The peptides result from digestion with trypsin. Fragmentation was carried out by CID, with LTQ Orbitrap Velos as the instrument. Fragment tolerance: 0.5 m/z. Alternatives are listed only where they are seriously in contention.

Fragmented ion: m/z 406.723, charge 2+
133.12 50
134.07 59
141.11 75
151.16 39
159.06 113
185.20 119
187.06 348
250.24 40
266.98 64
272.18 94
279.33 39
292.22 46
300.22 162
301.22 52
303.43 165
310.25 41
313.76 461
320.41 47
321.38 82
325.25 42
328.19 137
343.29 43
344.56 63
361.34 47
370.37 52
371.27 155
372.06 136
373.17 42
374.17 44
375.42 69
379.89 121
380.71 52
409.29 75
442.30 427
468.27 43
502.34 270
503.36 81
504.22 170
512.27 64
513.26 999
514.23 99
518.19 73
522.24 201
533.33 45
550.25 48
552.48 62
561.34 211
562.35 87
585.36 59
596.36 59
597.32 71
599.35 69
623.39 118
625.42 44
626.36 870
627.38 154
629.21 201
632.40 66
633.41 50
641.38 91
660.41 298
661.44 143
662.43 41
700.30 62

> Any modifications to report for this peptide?
Yes. Mods: a heavy SILAC label on R7.

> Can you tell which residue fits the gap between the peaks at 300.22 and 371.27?
That is a gap of 71.05, so it matches alanine (A) (residue mass 71.04).

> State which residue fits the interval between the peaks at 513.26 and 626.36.
It works out to 113.10, which fits leucine or isoleucine (L/I) (residue mass 113.08).

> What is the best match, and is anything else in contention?
GELANFR[+6.0201]
P(correct): 0.99

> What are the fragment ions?
513.26 = y4; 626.36 = y5; 313.76 = y5²⁺; 442.30 = y3; 187.06 = b2; 300.22 = b3; 371.27 = b4; 627.38 = y5 13C; 328.19 = y2; 159.06 = a2; 514.23 = y4 13C; 272.18 = a3; 632.40 = b6; 468.27 = b5-NH3; 310.25 = y2-H2O

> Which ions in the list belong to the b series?
b2, b3, b4 and b6.

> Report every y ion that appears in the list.
y2, y3, y4 and y5.

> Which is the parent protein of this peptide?
Brefeldin A-inhibited guanine nucleotide-exchange protein 1 (ARFGEF1, Q9Y6D6), residues 1225 to 1231; the same sequence is also encoded elsewhere (other genes: 1).

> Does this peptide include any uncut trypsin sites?
None.